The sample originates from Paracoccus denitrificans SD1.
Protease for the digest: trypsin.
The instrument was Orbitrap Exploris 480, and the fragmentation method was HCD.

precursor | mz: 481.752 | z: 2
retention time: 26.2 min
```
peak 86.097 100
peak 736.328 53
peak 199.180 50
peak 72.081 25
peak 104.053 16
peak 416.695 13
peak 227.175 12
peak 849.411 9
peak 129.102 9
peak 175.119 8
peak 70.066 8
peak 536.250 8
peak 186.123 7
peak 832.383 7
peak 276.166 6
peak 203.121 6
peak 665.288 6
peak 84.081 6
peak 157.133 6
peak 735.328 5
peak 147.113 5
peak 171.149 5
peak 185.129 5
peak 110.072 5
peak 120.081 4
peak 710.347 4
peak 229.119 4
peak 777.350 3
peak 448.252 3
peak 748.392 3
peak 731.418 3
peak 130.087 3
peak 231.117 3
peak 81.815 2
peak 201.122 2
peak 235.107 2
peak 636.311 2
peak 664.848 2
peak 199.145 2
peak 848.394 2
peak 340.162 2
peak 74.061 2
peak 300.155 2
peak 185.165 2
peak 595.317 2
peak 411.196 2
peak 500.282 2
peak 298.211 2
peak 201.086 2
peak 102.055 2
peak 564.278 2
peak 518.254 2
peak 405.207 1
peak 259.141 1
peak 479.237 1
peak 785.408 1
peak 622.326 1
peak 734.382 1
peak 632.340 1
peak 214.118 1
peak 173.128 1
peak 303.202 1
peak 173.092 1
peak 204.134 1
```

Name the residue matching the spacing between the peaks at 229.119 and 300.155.
The interval measures 71.036 and matches alanine (A), residue mass 71.037.

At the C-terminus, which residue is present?
Arginine, i.e. R.

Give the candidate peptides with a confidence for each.
IDAVIEM[+15.9949]R
Conf.: near certain, 99%
Other possibilities: none in contention

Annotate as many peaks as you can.
86.097 → L/I immonium
72.081 → V immonium
104.053 → M immonium
416.695 → y7-17^2+
849.411 → y7
175.119 → y1
832.383 → y7-17
229.119 → b2
201.122 → a2
300.155 → b3
500.282 → y4-64
102.055 → E immonium
564.278 → y4
734.382 → y6

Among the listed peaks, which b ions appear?
b2 and b3.

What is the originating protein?
Adenylate kinase (adk, A1B049), residues 107 to 114.

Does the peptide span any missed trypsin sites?
None.